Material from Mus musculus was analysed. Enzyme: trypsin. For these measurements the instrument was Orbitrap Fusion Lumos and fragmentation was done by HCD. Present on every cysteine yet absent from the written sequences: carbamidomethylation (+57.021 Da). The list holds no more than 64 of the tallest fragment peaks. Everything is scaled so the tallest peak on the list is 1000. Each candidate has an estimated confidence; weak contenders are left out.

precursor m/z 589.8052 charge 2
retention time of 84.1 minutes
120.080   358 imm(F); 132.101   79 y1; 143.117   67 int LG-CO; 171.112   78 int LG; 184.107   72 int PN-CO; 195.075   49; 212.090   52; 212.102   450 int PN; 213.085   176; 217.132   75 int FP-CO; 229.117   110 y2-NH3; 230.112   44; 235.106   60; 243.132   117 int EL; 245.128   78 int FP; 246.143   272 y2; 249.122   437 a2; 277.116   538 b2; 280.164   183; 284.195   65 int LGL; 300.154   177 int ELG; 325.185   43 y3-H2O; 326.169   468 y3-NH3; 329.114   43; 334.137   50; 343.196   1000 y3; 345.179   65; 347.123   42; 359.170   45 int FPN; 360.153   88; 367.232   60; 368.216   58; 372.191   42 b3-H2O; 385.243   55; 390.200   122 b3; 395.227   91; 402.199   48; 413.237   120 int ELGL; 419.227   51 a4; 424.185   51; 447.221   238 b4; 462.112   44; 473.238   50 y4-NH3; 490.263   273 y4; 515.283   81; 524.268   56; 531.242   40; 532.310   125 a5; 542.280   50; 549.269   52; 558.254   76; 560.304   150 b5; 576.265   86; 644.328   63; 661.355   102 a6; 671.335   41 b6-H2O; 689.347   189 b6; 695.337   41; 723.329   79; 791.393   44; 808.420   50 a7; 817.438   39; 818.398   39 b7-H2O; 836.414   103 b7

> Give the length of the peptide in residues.
10 residues long.

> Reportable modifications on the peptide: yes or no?
No, none.

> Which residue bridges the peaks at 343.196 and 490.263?
A difference of 147.067 is observed; it matches phenylalanine (F), residue mass 147.068.

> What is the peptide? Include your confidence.
FELGLEFPNL 99%

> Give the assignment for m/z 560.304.
At m/z 560.304 the ion is b5, which denotes the first 5 residues (FELGL), charge 1+.

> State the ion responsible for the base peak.
The peak at m/z 343.196 is y3: the last 3 residues (PNL), charge 1+.

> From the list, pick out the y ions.
y1, y2, y3 and y4.

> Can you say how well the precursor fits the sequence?
The error is -5.2 ppm relative to the theoretical m/z of 589.8082.